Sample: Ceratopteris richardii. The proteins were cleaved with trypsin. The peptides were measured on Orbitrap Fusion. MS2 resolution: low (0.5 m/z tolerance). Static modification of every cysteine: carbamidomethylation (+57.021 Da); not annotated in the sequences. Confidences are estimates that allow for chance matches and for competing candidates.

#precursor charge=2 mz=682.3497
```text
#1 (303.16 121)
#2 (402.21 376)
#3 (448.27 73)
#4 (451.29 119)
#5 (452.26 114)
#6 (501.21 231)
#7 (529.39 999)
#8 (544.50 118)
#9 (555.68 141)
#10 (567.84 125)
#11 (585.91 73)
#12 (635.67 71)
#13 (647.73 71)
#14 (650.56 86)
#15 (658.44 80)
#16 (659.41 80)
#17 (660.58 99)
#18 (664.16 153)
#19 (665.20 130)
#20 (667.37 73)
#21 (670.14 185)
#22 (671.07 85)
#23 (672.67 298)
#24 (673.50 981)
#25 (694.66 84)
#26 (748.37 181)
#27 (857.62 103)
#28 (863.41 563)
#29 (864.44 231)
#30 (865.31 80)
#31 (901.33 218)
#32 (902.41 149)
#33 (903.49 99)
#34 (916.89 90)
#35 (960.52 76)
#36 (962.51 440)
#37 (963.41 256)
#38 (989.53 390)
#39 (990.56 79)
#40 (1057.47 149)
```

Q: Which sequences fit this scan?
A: [Acetyl]-M[Oxidation]LVVDPYNNLK [very strong, 99%]

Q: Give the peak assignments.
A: 303.16 is b2, 402.21 is b3, 501.21 is b4, 673.50 is p-H2O(2+), 748.37 is y6, 863.41 is y7, 864.44 is y7 iso1, 962.51 is y8, 963.41 is y8 iso1

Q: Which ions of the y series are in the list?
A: y6, y7 and y8.

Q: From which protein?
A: Ribulose bisphosphate carboxylase small subunit, chloroplastic (RBCS, A0A8T2U4L6), residues 59 to 69.